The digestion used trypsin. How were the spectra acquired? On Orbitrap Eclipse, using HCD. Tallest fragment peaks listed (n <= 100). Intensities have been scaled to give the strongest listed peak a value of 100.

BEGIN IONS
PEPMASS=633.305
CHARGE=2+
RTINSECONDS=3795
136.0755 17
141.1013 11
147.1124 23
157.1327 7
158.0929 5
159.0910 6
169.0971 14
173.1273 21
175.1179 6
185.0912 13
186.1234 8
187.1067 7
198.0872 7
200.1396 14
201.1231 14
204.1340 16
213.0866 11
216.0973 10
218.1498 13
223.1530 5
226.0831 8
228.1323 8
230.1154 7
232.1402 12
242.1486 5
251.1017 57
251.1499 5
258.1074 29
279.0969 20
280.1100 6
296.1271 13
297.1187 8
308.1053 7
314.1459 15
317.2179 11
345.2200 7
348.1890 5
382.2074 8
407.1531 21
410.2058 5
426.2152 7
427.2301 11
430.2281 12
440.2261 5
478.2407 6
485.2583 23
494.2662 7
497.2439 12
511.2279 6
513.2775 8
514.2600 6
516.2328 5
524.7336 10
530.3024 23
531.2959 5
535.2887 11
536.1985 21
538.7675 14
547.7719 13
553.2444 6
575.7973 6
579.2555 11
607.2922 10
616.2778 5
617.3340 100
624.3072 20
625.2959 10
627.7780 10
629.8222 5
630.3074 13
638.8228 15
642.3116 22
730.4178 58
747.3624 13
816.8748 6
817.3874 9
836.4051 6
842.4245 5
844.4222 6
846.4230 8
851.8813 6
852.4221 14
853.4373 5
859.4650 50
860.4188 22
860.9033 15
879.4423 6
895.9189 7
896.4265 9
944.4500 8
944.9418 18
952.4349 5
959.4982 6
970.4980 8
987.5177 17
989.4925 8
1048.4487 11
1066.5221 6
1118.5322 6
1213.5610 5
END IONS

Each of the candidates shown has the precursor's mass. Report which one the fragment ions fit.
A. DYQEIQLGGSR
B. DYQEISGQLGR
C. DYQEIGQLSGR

Option B. Matched b and y ions per candidate: 11 for A, 14 for B and 12 for C.

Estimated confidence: 99%
Labelled peaks:
- 136.0755: imm Y
- 158.0929: y1-NH3
- 175.1179: y1
- 232.1402: y2
- 251.1017: a2
- 279.0969: b2
- 345.2200: y3
- 407.1531: b3
- 430.2281: y8++
- 485.2583: y9-H2O++
- 494.2662: y9++
- 513.2775: y5-NH3
- 530.3024: y5
- 536.1985: b4
- 575.7973: y10++
- 617.3340: y6
- 624.3072: precursor-H2O++
- 730.4178: y7
- 842.4245: y8-NH3
- 859.4650: y8
- 970.4980: y9-NH3
- 987.5177: y9